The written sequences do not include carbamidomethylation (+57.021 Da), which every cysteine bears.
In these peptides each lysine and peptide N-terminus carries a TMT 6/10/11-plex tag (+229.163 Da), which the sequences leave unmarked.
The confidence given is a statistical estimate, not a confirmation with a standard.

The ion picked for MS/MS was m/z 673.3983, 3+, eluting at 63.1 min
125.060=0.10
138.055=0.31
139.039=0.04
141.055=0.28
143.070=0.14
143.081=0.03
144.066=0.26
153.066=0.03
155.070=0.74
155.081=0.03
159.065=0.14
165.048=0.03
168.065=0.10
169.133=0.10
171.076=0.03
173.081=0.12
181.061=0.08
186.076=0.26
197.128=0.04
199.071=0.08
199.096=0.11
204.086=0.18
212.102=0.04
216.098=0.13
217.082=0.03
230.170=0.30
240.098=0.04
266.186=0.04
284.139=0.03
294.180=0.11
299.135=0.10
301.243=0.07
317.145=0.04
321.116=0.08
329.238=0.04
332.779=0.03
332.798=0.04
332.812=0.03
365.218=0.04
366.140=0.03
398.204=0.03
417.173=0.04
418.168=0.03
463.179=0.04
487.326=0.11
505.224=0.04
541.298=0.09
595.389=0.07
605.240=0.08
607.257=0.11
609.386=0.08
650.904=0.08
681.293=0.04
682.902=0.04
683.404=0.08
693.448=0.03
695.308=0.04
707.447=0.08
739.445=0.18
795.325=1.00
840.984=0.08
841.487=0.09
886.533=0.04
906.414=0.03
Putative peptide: VSVTKPFM[Oxidation]LPPVAAS
Match confidence: 0.55
Alternative assignments: anything else (prob. 0.45)
Marked peaks:
  230.170 tag ion
  301.243 a1
  329.238 b1
  487.326 b5²⁺
  541.298 y6
  609.386 b7²⁺
  682.902 b8²⁺
  739.445 b9²⁺

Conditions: The biological material was derived from Homo sapiens. The sample: run type: fraction series; strain: HaCaT; material: keratinocyte cell line; extract: Jacalin lectin enriched desialylated O-glycopeptides; method: TMT10plex, Orbitrap Fusion, HCD/ETD; mixed conditions: wild type, GALNT1 knockout, GALNT2 knockout, GALNT3 knockout (three clones each); fraction: high pH fraction 8. Cleaved with trypsin.